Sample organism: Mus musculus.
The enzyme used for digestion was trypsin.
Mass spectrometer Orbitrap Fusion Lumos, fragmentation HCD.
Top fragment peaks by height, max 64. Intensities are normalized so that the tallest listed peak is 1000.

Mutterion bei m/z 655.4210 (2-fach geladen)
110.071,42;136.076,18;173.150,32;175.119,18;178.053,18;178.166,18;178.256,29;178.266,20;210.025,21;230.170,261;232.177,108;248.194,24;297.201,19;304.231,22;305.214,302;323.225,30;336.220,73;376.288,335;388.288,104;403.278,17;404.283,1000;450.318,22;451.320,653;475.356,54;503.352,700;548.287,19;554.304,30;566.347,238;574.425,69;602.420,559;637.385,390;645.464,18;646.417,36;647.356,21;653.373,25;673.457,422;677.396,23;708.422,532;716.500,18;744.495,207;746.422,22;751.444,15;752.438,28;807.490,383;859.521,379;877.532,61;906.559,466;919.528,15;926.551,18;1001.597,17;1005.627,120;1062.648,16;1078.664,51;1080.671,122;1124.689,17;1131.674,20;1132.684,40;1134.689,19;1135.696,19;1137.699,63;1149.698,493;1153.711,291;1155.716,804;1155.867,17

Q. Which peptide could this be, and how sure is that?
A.
1. (+304.21)-VVVAADK(+304.21)	almost certain, 99%

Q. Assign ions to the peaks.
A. whole tag 305.21 | a1 376.29 | b1 404.28 | y1 451.32 | a2 475.36 | b2 503.35 | y2 566.35 | a3 574.43 | b3 602.42 | y3 637.39 | a4 645.46 | prec-H2O²⁺ 646.42 | b4 673.46 | y4 708.42 | a5 716.50 | b5 744.50 | y5 807.49 | b6 859.52 | y6 906.56

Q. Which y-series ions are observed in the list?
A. y1, y2, y3, y4, y5 and y6.

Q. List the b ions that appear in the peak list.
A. b1, b2, b3, b4, b5 and b6.

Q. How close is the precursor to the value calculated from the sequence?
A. The computed m/z is 655.4204; the error is therefore +0.9 ppm.